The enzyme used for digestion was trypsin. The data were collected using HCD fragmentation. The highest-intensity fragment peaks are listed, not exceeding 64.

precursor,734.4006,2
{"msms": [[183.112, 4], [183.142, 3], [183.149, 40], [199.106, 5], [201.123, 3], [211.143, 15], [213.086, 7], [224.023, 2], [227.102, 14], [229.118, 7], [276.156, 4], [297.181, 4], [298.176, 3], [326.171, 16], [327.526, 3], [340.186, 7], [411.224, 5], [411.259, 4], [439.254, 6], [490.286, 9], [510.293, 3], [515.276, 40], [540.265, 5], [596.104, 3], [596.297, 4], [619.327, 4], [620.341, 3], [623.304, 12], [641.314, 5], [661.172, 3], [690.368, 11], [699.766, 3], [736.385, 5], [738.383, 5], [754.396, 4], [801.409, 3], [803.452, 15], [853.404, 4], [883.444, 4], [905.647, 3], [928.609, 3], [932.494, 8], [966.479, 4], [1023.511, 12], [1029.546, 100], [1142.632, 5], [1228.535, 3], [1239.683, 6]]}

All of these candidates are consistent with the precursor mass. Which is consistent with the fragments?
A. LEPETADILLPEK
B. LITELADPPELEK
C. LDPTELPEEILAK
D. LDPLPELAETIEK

D
Per candidate, the matched b and y ions number 3 for A, 1 for B, 5 for C and 14 for D.

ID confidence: 99%
Fragment annotation: internal PL-28 (183.149); internal PE-28 (199.106); a2 (201.123); internal PL (211.143); internal DP (213.086); internal PE (227.102); b2 (229.118); y2 (276.156); a3 (298.176); b3 (326.171); internal LPE (340.186); internal PELA (411.224); a4 (411.259); b4 (439.254); y4 (490.286); y9(2+) (515.276); internal PELAE (540.265); y5 (619.327); y11(2+) (620.341); internal PELAET (641.314); y6 (690.368); y7 (803.452); y8 (932.494); y9 (1029.546); y10 (1142.632); y11 (1239.683)